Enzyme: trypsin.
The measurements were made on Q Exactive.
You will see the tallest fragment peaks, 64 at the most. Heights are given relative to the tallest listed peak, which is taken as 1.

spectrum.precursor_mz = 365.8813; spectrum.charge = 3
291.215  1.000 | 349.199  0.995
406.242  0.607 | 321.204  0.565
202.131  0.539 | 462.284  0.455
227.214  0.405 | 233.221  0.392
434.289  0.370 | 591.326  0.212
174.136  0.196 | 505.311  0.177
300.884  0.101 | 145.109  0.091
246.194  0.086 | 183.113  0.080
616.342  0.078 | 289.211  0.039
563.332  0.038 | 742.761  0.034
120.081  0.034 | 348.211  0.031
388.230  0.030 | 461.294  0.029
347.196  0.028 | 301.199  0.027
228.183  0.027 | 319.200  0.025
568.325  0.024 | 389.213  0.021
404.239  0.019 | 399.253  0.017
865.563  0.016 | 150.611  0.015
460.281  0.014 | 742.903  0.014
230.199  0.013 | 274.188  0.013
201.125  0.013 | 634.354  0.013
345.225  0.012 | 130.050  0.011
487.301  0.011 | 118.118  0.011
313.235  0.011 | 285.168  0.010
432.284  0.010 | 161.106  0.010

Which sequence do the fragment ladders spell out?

A neutral mass of 1094.622 Da follows from the precursor at m/z 365.8813 with charge 3+.

y ladder as read from the C-terminus, with water plus a proton (19.018) as the base:
y1 291.215: +272.197 = K(+144.10)
y2 406.242: +115.027 = D
y3 505.311: +99.069 = V
y4 634.354: +129.043 = E
Subtracting the last y ion from MH+: 461.28 = a gap of unknown composition

b series, read from the N-terminus, starting from a proton (1.007):
b1 202.131: +201.124 = G with the terminal +144.10
b2 349.199: +147.068 = F
b3 462.284: +113.085 = L/I
b4 591.326: +129.042 = E
Last b ion to whole peptide (MH+, less water): 486.29 = a gap of unknown composition

The spectrum matches (itraq4)-GFIEVDK(itraq4), whose calculated mass is 1094.622 Da. The ladders do not distinguish L from I.

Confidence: 0.99
Ions assigned: 120.081 (imm. F), 145.109 (intact tag), 174.136 (a1+), 202.131 (b1+), 274.188 (y1-NH3+), 291.215 (y1+), 321.204 (a2+), 349.199 (b2+), 388.230 (y2-H2O+), 389.213 (y2-NH3+), 406.242 (y2+), 434.289 (a3+), 462.284 (b3+), 487.301 (y3-H2O+), 505.311 (y3+), 563.332 (a4+), 591.326 (b4+), 616.342 (y4-H2O+), 634.354 (y4+)